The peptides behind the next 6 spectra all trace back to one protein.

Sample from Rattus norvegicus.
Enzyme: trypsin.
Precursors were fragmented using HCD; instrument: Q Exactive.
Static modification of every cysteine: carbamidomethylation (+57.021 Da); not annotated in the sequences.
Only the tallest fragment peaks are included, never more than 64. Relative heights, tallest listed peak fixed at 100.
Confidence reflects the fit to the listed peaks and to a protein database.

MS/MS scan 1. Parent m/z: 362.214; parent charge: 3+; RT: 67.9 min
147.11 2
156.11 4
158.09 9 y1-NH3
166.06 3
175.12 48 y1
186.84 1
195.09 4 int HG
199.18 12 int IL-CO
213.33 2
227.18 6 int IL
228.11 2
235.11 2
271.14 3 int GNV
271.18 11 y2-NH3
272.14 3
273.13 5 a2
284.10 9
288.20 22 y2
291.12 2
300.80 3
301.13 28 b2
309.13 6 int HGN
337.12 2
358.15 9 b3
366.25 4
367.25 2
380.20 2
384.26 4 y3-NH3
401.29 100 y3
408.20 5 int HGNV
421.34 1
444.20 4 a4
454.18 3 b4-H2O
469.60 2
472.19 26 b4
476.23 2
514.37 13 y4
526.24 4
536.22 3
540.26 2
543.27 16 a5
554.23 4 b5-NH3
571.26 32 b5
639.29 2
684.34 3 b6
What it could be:
- YHGNVILLR, 99%

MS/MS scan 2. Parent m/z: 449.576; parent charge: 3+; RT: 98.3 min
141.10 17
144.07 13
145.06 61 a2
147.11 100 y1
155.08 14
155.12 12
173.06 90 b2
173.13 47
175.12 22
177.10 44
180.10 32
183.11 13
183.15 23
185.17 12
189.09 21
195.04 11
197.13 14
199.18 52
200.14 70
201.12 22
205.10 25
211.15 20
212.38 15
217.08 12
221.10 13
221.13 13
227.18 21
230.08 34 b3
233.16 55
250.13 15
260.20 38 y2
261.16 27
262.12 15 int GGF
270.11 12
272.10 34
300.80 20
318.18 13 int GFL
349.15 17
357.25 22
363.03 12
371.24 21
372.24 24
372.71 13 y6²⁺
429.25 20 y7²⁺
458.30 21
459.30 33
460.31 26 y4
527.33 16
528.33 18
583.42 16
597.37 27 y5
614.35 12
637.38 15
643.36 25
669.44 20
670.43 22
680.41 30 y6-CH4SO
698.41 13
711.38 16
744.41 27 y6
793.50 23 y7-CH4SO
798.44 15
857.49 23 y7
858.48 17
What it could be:
- DGGFLLM[Oxidation]HTVLK, 99%

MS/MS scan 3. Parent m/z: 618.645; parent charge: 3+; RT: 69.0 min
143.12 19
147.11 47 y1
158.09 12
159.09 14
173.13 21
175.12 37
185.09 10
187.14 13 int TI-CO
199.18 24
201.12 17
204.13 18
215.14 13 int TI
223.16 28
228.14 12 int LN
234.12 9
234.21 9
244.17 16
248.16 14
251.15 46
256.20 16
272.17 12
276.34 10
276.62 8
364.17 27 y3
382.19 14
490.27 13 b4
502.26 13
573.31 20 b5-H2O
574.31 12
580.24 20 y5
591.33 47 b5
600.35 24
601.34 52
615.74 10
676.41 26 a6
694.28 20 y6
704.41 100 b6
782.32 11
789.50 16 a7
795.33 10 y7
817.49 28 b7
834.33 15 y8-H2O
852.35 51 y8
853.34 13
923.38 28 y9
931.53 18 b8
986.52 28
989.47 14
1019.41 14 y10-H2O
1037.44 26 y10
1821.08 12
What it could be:
- RVYATILNAGTNTDGCK, 99%

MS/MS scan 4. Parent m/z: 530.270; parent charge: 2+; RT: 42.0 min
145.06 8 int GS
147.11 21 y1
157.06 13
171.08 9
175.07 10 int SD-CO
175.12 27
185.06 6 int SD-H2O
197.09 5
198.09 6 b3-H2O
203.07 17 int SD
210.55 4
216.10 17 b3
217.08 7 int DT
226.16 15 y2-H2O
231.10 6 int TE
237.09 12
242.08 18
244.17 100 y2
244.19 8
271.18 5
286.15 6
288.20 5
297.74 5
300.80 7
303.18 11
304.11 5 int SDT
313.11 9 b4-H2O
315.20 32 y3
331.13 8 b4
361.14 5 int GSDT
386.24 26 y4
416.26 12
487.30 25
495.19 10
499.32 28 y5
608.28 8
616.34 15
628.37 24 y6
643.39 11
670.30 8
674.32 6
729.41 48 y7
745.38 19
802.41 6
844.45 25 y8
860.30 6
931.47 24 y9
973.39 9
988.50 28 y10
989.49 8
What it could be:
- AGSDTELAAPK, 99%

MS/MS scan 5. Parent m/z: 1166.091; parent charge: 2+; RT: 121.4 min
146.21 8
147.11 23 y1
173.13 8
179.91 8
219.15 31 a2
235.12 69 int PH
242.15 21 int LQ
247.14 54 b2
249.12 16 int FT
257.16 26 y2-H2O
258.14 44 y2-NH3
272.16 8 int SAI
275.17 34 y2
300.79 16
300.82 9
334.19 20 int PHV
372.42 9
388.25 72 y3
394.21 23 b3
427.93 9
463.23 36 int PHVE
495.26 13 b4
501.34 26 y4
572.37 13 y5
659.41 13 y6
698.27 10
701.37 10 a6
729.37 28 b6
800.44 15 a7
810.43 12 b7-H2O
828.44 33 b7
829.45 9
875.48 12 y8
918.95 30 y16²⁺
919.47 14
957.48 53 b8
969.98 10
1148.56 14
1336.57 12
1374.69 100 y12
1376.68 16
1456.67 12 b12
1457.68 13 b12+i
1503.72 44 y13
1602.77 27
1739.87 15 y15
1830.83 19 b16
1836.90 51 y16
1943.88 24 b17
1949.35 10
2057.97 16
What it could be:
- FVFTPHVEPECLSESAILQK, 99%

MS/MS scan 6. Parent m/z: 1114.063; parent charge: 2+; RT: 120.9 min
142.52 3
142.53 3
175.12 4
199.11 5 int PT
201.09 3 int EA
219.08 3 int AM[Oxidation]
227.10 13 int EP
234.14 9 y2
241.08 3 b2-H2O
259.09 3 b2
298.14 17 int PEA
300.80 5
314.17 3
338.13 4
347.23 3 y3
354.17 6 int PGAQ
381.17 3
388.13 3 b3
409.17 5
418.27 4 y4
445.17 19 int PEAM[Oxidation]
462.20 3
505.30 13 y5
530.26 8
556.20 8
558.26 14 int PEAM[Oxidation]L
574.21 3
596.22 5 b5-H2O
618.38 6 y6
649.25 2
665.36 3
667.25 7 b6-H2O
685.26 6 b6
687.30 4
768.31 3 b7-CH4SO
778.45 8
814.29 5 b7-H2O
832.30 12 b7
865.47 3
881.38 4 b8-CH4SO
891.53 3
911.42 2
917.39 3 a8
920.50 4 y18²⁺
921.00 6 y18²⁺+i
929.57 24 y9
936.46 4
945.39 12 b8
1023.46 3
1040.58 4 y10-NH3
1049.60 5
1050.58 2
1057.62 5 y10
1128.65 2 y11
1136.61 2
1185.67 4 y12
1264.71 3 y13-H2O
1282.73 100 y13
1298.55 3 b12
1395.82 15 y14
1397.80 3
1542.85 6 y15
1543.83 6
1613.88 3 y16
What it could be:
- EEEPEAM[Oxidation]LPGAQPTLISAISK, 99%

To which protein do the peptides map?
Fatty acid synthase (Fasn, P12785).